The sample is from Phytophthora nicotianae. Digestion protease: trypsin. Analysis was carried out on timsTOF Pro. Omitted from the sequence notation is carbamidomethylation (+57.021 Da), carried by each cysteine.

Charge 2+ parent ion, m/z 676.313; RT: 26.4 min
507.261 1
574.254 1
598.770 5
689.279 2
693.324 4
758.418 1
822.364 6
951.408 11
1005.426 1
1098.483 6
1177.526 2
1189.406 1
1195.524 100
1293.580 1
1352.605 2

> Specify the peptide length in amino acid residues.
Peptide length = 12 residues.

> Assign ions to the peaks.
507.261 is y4 | 693.324 is y6 +AD | 822.364 is y7 +E | 951.408 is y8 +E | 1098.483 is y9 +F | 1195.524 is y10 +P | 1177.526 is y10-H2O | 574.254 is int PFEEA | 689.279 is int PFEEAD

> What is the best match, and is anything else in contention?
GVPFEEADSSWK
Match confidence: 99%
Close rivals: none found